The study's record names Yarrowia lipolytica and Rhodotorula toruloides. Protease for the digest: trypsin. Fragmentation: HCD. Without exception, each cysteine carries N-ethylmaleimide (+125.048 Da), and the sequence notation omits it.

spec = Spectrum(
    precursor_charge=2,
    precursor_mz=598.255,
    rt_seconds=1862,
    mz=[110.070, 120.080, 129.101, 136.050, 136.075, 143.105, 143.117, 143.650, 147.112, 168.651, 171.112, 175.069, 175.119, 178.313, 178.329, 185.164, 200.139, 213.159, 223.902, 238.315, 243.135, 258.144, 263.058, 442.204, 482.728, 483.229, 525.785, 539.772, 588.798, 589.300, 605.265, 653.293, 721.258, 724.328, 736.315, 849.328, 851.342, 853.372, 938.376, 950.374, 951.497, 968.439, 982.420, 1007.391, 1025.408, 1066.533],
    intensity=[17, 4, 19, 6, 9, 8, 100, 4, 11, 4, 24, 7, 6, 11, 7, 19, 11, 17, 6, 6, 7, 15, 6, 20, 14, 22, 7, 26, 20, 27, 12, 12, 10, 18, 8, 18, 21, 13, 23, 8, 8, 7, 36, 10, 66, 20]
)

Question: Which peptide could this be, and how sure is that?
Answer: GISSDMYHQTG (0.99)

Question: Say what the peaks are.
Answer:
| m/z | ion |
|---|---|
| 442.204 | y4 |
| 605.265 | y5 +Y |
| 736.315 | y6 +M |
| 851.342 | y7 +D |
| 938.376 | y8 +S |
| 1025.408 | y9 +S |
| 171.112 | b2 +GI |
| 258.144 | b3 +S |
| 1007.391 | y9-H2O |
| 143.117 | a2 |
| 110.070 | immonium H |
| 136.075 | immonium Y |

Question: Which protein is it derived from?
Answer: Arf-GAP domain-containing protein (AAT19DRAFT_9902, A0A2T0A198, Rhodotorula toruloides), residues 406 to 416; number of other genes with the same peptide: 3.

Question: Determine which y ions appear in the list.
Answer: y4, y5, y6, y7, y8 and y9.

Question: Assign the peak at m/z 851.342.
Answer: That peak, m/z 851.342, is y7: the last 7 residues (DMYHQTG), charge 1+.

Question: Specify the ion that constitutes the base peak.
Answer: m/z 143.117 is identified as a2, representing the first 2 residues (GI), charge 1+, minus CO.